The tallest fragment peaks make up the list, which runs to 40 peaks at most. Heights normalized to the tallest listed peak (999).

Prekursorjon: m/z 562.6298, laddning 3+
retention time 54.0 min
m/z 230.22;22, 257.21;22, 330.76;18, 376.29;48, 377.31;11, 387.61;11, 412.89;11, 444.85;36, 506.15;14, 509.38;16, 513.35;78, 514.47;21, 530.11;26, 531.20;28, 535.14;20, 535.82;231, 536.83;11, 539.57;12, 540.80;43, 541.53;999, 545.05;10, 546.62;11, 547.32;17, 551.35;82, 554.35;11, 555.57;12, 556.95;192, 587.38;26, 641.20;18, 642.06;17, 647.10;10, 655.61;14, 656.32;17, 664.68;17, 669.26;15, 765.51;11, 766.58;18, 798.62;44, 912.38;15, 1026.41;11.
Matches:
1. (tmt)-YLYENNM(ox)HK(tmt) [0.99]
Modified residues: a TMT 6/10/11-plex tag on the N-terminus, oxidation on M7 and a TMT 6/10/11-plex tag on K9; Precursor error: +1.6 ppm; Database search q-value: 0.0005; Organism: Paratrimastix pyriformis; Measured neutral mass: 1684.868 Da; Order not fixed by the main ion series: Y1-E4, N5-M7
Fragment assignments:
y2^2+ 257.21
y1 376.29
y1 13C 377.31
y5^2+ 444.85
y2 513.35
y2 13C 514.47
prec-18^3+ 556.95
b7^2+ 587.38
b4 798.62

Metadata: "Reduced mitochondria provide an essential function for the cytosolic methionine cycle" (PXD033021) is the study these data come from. The sample comes from Paratrimastix pyriformis. Sample conditions: material: cells; tmt channels: differential centrifugation subcellular fractions (LOPIT). The proteins underwent trypsin digestion. Data were collected with CID fragmentation on Orbitrap Fusion. Fragment masses are of low resolution, good to about 0.5 m/z.